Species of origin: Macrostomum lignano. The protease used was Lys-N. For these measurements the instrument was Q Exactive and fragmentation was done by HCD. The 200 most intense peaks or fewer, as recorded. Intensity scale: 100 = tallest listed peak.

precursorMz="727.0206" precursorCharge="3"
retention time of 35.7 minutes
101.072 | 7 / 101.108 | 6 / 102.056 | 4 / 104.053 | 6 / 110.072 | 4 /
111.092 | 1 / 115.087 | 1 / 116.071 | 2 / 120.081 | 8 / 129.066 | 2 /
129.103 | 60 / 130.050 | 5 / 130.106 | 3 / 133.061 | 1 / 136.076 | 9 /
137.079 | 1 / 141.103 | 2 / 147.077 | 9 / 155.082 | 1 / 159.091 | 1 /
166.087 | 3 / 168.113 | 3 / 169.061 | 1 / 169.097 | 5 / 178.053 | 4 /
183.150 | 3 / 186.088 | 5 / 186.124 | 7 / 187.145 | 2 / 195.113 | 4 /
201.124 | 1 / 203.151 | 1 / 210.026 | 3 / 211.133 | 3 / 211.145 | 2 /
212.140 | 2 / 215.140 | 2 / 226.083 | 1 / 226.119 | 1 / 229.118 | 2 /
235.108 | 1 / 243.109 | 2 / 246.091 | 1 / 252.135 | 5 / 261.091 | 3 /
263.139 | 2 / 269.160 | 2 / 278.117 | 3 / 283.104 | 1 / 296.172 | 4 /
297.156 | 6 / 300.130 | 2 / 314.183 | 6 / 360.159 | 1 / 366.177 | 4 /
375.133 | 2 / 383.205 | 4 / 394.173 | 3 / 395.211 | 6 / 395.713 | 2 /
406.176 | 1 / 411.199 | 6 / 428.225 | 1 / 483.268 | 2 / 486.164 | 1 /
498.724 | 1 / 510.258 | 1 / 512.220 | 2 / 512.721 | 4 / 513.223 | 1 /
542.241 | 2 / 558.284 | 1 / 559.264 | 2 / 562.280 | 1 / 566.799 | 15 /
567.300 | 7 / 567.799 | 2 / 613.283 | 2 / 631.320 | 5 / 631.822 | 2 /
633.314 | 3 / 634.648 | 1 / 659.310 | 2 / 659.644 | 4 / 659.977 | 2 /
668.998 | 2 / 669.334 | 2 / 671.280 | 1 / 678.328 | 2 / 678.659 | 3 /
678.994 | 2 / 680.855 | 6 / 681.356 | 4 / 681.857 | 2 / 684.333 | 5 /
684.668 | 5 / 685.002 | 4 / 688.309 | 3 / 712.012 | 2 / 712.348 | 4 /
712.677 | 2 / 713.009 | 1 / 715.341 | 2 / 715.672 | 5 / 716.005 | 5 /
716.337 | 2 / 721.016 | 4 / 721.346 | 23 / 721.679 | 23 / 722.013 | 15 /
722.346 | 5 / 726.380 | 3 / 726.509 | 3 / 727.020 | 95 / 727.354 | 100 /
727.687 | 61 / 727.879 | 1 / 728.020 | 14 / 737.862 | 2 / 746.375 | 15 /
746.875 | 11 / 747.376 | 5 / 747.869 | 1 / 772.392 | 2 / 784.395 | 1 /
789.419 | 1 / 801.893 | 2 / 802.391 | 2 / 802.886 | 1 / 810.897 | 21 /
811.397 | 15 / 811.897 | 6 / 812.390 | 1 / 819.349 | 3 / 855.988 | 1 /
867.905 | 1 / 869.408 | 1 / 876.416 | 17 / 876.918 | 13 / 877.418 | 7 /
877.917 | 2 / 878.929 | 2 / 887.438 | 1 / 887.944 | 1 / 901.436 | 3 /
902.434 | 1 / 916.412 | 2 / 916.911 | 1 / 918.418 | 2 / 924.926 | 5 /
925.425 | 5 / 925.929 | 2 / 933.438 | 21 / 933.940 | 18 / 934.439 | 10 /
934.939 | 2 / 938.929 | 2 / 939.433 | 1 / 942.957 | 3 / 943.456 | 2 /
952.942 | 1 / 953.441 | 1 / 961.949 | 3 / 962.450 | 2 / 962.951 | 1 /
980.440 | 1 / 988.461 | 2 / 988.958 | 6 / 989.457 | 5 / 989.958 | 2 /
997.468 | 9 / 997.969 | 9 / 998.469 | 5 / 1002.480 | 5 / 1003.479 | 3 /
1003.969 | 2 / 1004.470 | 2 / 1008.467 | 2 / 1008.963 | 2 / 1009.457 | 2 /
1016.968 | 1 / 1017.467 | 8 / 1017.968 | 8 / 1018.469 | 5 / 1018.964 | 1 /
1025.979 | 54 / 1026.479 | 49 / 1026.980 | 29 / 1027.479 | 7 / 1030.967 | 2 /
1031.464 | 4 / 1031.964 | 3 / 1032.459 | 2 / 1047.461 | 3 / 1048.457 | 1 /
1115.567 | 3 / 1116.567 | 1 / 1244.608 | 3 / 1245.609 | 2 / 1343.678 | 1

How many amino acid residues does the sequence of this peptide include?
18 residues long.

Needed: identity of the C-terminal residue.
Glutamine, Q.

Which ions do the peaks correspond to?
147.077 is y1 +Q; 278.117 is y2 +M; 406.176 is y3 +Q; 562.280 is y4 +R; 633.314 is y5 +A; 789.419 is y6 +R; 395.211 is y6++; 510.258 is y8++ +TE; 566.799 is y9++ +L; 631.320 is y10++ +E; 680.855 is y11++ +V; 746.375 is y12++ +M; 810.897 is y13++ +E; 876.416 is y14++ +M; 933.438 is y15++ +N; 997.468 is y16++ +Q; 1025.979 is y17++ +G; 186.124 is b2 +KG; 314.183 is b3 +Q; 428.225 is b4 +N; 559.264 is b5 +M; 688.309 is b6 +E; 819.349 is b7 +M; 918.418 is b8 +V; 1047.461 is b9 +E; 887.438 is b15++; 129.066 is y1-H2O; 130.050 is y1-NH3; 261.091 is y2-NH3; 772.392 is y6-NH3; 901.436 is y7-NH3; 1002.480 is y8-NH3; 1115.567 is y9-NH3; 558.284 is y9-NH3++; 1244.608 is y10-NH3; 1343.678 is y11-NH3; 737.862 is y12-NH3++; 801.893 is y13-H2O++; 867.905 is y14-NH3++; 924.926 is y15-NH3++; 988.461 is y16-H2O++; 988.958 is y16-NH3++; 1016.968 is y17-H2O++; 1017.467 is y17-NH3++; 168.113 is b2-H2O; 169.097 is b2-NH3; 296.172 is b3-H2O; 297.156 is b3-NH3; 411.199 is b4-NH3; 542.241 is b5-NH3; 671.280 is b6-NH3; 878.929 is b15-NH3++; 942.957 is b16-NH3++; 101.108 is a1; 721.016 is parent-H2O+++; 721.346 is parent-NH3+++; 727.020 is parent+++; 186.088 is internal GQ; 187.145 is internal LT-CO; 201.124 is internal VE-CO; 215.140 is internal LT; 229.118 is internal VE; 243.109 is internal QN; 246.091 is internal NM; 300.130 is internal GQN; 360.159 is internal EMV; 375.133 is internal NME; 101.072 is immonium Q; 102.056 is immonium E; 104.053 is immonium M; 395.713 is y6++ 13C; 567.300 is y9++ 13C; 567.799 is y9++ 13C2; 631.822 is y10++ 13C; 681.356 is y11++ 13C; 681.857 is y11++ 13C2; 721.679 is parent-NH3+++ 13C; 722.013 is parent-NH3+++ 13C2; 722.346 is parent-NH3+++ 13C3; 727.354 is parent+++ 13C; 727.687 is parent+++ 13C2; 728.020 is parent+++ 13C3; 746.875 is y12++ 13C; 747.376 is y12++ 13C2; 802.391 is y13-H2O++ 13C; 802.886 is y13-H2O++ 13C2; 811.397 is y13++ 13C; 811.897 is y13++ 13C2; 876.918 is y14++ 13C; 877.418 is y14++ 13C2; 877.917 is y14++ 13C3; 887.944 is b15++ 13C; 902.434 is y7-NH3 13C; 925.425 is y15-NH3++ 13C; 925.929 is y15-NH3++ 13C2; 933.940 is y15++ 13C; 934.439 is y15++ 13C2; 934.939 is y15++ 13C3; 943.456 is b16-NH3++ 13C; 989.457 is y16-NH3++ 13C; 989.958 is y16-NH3++ 13C2; 997.969 is y16++ 13C; 998.469 is y16++ 13C2; 1003.479 is y8-NH3 13C; 1017.968 is y17-NH3++ 13C; 1018.469 is y17-NH3++ 13C2; 1018.964 is y17-NH3++ 13C3; 1026.479 is y17++ 13C; 1026.980 is y17++ 13C2; 1027.479 is y17++ 13C3; 1048.457 is b9 13C; 1116.567 is y9-NH3 13C; 1245.609 is y10-NH3 13C

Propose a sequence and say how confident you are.
KGQNMEMVELTERARQMQ
P(correct): 99%
Alternatives: none in contention